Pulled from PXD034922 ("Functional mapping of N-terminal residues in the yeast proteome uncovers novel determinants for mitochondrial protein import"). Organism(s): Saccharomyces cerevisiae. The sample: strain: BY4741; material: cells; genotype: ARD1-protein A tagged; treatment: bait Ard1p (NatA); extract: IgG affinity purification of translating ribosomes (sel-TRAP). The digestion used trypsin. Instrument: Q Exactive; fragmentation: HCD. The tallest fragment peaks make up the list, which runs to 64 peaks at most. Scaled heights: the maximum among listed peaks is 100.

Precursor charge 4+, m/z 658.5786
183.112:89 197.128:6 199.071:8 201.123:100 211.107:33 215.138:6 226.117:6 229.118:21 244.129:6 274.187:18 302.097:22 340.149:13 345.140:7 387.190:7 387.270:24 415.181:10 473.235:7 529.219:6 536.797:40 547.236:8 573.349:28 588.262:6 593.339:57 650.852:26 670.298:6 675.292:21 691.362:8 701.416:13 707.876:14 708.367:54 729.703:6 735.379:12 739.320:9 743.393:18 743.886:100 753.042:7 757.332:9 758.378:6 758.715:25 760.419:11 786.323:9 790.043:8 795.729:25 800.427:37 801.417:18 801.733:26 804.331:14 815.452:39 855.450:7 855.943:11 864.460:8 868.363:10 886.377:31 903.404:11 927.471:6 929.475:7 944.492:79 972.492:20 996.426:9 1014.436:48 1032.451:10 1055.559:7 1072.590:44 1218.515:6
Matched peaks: 201.123 [a2], 743.886 [y12++], 944.492 [y7], 593.339 [y9++], 708.367 [y11++], 1014.436 [b9-H2O], 1072.590 [y8], 536.797 [y8++], 815.452 [y6], 800.427 [y13++], 211.107 [b2-H2O], 886.377 [b8-H2O], 573.349 [y4], 801.733 [y20+++], 650.852 [y10++], 758.715 [y19+++], 387.270 [y3], 302.097 [internal AN(+0.98)D], 229.118 [b2], 972.492 [y16++], 274.187 [y2], 340.149 [b3-H2O], 855.943 [y14-NH3++], 415.181 [internal IAN(+0.98)D], 1032.451 [b9], 757.332 [b7-H2O], 691.362 [y17+++], 864.460 [y14++], 345.140 [internal SEQ], 473.235 [internal KSEQ], 855.450 [y14-H2O++], 1055.559 [y8-NH3], 244.129 [internal DK], 670.298 [b6-H2O], 927.471 [y7-NH3], 729.703 [y18+++]
Candidates: {"EVESDKSEQIAN(+0.98)DIKENQWLVR": "95%"}
Mods: deamidation on N12
Monoisotopic mass: 2630.2824 Da
Error: +1.1 ppm
Intensity explained: 73%
Backbone bonds with an ion: 17 of 21
From protein: N-terminal acetyltransferase A complex subunit NAT1 (NAT1, P12945)
Protein's organism: Saccharomyces cerevisiae
Neutral mass: 2630.285 Da